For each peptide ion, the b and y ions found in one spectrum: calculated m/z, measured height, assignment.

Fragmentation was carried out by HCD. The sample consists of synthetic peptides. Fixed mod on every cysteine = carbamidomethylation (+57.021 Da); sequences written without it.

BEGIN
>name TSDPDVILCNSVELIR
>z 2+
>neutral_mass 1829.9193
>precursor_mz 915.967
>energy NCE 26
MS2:
175.119 <18>(y1) 288.203 <9>(y2) 304.114 <7>(b3) 401.287 <9>(y3) 516.194 <10>(b5)
530.330 <13>(y4) 615.262 <46>(b6) 629.398 <6>(y5) 716.430 <12>(y6) 728.346 <44>(b7)
764.414 <73>(y13 2+) 821.927 <10>(y14 2+) 830.473 <39>(y7) 841.430 <26>(b8) 990.504 <81>(y8)
1001.461 <10>(b9) 1103.588 <100>(y9) 1115.504 <2>(b10) 1202.536 <2>(b11) 1216.672 <72>(y10)
1315.740 <11>(y11) 1430.767 <3>(y12) 1527.820 <12>(y13) 1656.815 <4>(b15)
END

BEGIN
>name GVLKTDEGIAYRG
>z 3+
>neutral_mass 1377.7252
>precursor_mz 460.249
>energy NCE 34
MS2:
157.097 <8>(b2) 232.140 <3>(y2) 233.624 <2>(y4 2+) 270.181 <3>(b3) 395.204 <26>(y3)
466.241 <100>(y4) 499.324 <2>(b5) 555.283 <5>(y10 2+) 579.325 <7>(y5) 611.825 <2>(y11 2+)
614.351 <4>(b6) 636.346 <11>(y6) 743.393 <1>(b7) 765.389 <5>(y7) 800.415 <10>(b8)
880.416 <3>(y8) 981.464 <11>(y9)
END

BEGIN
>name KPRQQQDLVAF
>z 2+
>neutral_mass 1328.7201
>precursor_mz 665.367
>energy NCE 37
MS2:
166.086 <25>(y1) 226.155 <1>(b2) 237.123 <13>(y2) 319.690 <1>(b5 2+) 383.720 <5>(b6 2+)
441.233 <100>(b7 2+) 497.775 <37>(b8 2+) 510.315 <2>(b4) 547.309 <9>(b9 2+) 582.828 <2>(b10 2+)
638.373 <5>(b5) 766.432 <4>(b6) 881.459 <46>(b7) 994.543 <19>(b8) 1093.611 <6>(b9)
1164.648 <2>(b10) 1201.632 <3>(y10)
END

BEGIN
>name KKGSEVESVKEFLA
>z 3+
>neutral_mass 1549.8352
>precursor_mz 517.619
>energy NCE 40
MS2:
129.102 <100>(b2 2+) 203.139 <12>(y2) 257.197 <14>(b2) 265.650 <2>(b5 2+) 314.219 <3>(b3)
315.184 <3>(b6 2+) 379.706 <2>(b7 2+) 401.251 <4>(b4) 423.222 <2>(b8 2+) 530.293 <28>(b5)
536.803 <5>(b10 2+) 601.325 <13>(b11 2+) 607.345 <9>(y5) 629.362 <22>(b6) 674.859 <9>(b12 2+)
706.413 <2>(y6) 758.404 <7>(b7) 793.445 <3>(y7) 845.436 <10>(b8) 944.505 <19>(b9)
1072.600 <2>(b10)
END

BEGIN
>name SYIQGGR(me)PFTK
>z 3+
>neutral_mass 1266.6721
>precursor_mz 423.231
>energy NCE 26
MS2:
147.113 <5>(y1) 248.160 <3>(y2) 251.103 <24>(b2) 360.214 <1>(y6 2+) 364.187 <2>(b3)
388.724 <21>(y7 2+) 452.754 <50>(y8 2+) 492.282 <7>(y4) 509.296 <100>(y9 2+) 590.827 <8>(y10 2+)
719.420 <3>(y6) 776.441 <42>(y7) 904.500 <10>(y8)
END

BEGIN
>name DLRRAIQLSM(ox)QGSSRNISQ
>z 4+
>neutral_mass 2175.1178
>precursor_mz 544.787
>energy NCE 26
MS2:
147.076 <40>(y1) 234.108 <20>(y2) 351.877 <1>(b9 3+) 400.889 <2>(b10 3+) 427.254 <2>(b7 2+)
443.575 <3>(b11 3+) 462.582 <10>(b12 3+) 483.796 <3>(b8 2+) 491.593 <2>(b13 3+) 527.312 <8>(b9 2+)
572.637 <2>(b15 3+) 600.830 <23>(b10 2+) 610.651 <24>(b16 3+) 617.337 <2>(y5) 648.346 <62>(b17 3+)
650.010 <4>(y17 3+) 664.859 <4>(b11 2+) 677.357 <100>(b18 3+) 693.370 <4>(b12 2+) 704.369 <9>(y6)
736.886 <1>(b13 2+) 791.401 <10>(y7) 848.422 <5>(y8)
END

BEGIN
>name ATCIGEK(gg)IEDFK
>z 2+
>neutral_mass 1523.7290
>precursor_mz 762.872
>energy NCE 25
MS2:
147.113 <16>(y1) 294.181 <28>(y2) 333.123 <28>(b3) 409.208 <14>(y3) 446.207 <9>(b4)
538.251 <17>(y4) 651.335 <14>(y5) 676.829 <46>(y10 2+) 727.353 <20>(y11 2+) 874.409 <9>(b7)
893.473 <16>(y6) 987.493 <9>(b8) 1022.515 <17>(y7) 1079.537 <100>(y8) 1116.535 <7>(b9)
1192.621 <26>(y9) 1231.562 <16>(b10) 1352.651 <10>(y10) 1378.631 <6>(b11)
END

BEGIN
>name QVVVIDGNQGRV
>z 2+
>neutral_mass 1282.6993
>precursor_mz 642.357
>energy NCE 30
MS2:
228.134 <34>(b2) 327.203 <26>(b3) 331.209 <8>(y3) 426.271 <11>(b4) 429.725 <3>(y8 2+)
459.267 <5>(y4) 539.355 <3>(b5) 573.310 <5>(y5) 583.817 <3>(b11 2+) 630.332 <72>(y6)
654.382 <3>(b6) 745.359 <100>(y7) 858.443 <47>(y8) 957.511 <37>(y9) 1056.580 <34>(y10)
END

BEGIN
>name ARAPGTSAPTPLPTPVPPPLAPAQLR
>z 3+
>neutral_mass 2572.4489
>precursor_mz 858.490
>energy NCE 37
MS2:
175.119 <5>(y1) 228.146 <2>(b2) 288.203 <1>(y2) 292.679 <3>(y5 2+) 299.183 <3>(b3)
328.198 <1>(y6 2+) 356.690 <2>(b8 2+) 396.235 <1>(b4) 433.266 <25>(y8 2+) 455.741 <2>(b10 2+)
481.793 <100>(y9 2+) 487.299 <1>(y4) 504.267 <4>(b11 2+) 530.319 <55>(y10 2+) 554.305 <2>(b6)
560.809 <2>(b12 2+) 584.352 <36>(y5) 609.336 <1>(b13 2+) 641.337 <3>(b7) 655.389 <26>(y6)
712.374 <18>(b8) 768.473 <12>(y7) 809.426 <2>(b9) 865.525 <65>(y8) 910.474 <21>(b10)
962.578 <34>(y9) 1007.527 <3>(b11) 1059.631 <91>(y10) 1120.611 <31>(b12) 1158.699 <4>(y11)
1255.752 <17>(y12) 1318.711 <7>(b14) 1356.800 <2>(y13) 1415.764 <1>(b15) 1453.853 <7>(y14)
1514.833 <9>(b16)
END

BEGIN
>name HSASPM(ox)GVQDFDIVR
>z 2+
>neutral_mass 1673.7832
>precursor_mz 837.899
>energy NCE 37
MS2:
175.119 <33>(y1) 225.098 <100>(b2) 274.187 <13>(y2) 296.135 <15>(b3) 383.167 <18>(b4)
387.271 <57>(y3) 502.298 <6>(y4) 646.819 <10>(y11 2+) 649.367 <57>(y5) 764.394 <14>(y6)
892.452 <19>(y7) 991.521 <10>(y8) 1048.542 <33>(y9) 1292.630 <7>(y11)
END

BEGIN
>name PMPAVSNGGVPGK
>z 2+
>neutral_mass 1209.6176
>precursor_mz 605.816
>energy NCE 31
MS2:
147.113 <6>(y1) 204.134 <6>(y2) 229.101 <34>(b2) 301.187 <61>(y3) 397.190 <4>(b4)
400.255 <2>(y4) 457.277 <2>(y5) 491.769 <100>(y11 2+) 496.259 <4>(b5) 514.298 <4>(y6)
557.290 <8>(y12 2+) 583.291 <6>(b6) 628.341 <5>(y7) 715.373 <23>(y8) 814.442 <20>(y9)
885.479 <14>(y10) 910.445 <3>(b10) 982.532 <74>(y11) 1113.572 <3>(y12)
END